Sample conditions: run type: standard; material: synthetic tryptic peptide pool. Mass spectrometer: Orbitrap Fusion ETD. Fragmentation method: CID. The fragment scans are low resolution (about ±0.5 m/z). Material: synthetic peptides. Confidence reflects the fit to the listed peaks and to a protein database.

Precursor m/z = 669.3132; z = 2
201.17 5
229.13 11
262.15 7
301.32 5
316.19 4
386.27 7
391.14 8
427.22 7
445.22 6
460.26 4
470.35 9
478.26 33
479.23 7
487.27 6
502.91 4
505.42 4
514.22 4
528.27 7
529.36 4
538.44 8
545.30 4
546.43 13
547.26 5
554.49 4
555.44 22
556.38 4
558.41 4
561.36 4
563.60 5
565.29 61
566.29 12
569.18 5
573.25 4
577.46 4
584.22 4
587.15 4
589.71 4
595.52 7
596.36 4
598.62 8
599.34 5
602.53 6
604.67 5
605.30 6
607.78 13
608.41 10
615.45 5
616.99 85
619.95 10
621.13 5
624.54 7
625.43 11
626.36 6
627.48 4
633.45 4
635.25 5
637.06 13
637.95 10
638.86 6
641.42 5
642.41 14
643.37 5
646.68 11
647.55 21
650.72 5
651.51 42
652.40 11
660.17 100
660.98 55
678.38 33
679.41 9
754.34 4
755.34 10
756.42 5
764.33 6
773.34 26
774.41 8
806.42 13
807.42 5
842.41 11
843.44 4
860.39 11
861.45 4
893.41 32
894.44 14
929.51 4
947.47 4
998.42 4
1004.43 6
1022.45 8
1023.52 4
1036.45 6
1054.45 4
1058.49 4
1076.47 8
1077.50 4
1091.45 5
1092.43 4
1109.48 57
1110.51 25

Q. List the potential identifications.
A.
- VESESQLSSERS, 99%

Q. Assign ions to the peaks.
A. 201.17 (a_2) | 229.13 (b_2) | 262.15 (y_2) | 316.19 (b_3) | 391.14 (y_3) | 427.22 (b_4-H2O) | 445.22 (b_4) | 460.26 (y_4-H2O) | 478.26 (y_4) | 479.23 (y_4 13C) | 514.22 (b_5-H2O) | 546.43 (y_10-H2O^2) | 555.44 (y_10^2) | 565.29 (y_5) | 566.29 (y_5 13C) | 616.99 (b_11^2) | 619.95 (y_11^2) | 660.17 (precursor-H2O^2) | 678.38 (y_6) | 679.41 (y_6 13C) | 755.34 (b_7-H2O) | 773.34 (b_7) | 774.41 (b_7 13C) | 806.42 (y_7) | 807.42 (y_7 13C) | 842.41 (b_8-H2O) | 860.39 (b_8) | 861.45 (b_8 13C) | 893.41 (y_8) | 894.44 (y_8 13C) | 929.51 (b_9-H2O) | 947.47 (b_9) | 1004.43 (y_9-H2O) | 1022.45 (y_9) | 1023.52 (y_9 13C) | 1058.49 (b_10-H2O) | 1076.47 (b_10) | 1077.50 (b_10 13C) | 1109.48 (y_10) | 1110.51 (y_10 13C)

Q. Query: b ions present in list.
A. b2, b3, b4, b7, b8, b9, b10 and b11.

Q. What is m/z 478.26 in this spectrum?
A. The peak at m/z 478.26 is assigned to y_4, which represents the last 4 residues (SERS), charge 1+.

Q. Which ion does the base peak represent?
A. The signal at m/z 660.17 corresponds to precursor-H2O^2, namely the whole peptide after loss of water.